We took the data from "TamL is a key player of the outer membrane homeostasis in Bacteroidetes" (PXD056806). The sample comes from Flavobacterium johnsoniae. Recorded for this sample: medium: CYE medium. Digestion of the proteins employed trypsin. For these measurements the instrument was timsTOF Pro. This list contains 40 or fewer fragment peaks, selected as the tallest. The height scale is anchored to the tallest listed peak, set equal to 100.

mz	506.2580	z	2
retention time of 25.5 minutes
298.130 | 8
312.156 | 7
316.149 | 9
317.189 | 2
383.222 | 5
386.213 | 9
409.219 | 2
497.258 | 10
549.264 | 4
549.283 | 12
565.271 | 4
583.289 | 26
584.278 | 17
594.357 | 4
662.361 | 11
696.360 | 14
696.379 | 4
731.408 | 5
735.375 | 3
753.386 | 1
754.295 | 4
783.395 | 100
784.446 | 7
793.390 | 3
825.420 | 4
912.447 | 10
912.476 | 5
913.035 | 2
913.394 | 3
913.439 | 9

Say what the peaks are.
  409.22 y3
  583.29 y5
  696.36 y6
  783.40 y7
  912.45 y8
  316.15 b3
  565.27 y5-H2O
  497.26 precursor-H2O++

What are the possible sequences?
VESLSSYAR
Probability correct: 0.99

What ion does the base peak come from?
The peak at m/z 783.395 is the ion y7, which here means the last 7 residues (SLSSYAR), charge 1+.

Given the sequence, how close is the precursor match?
Expected m/z 506.2589; deviation -1.8 ppm.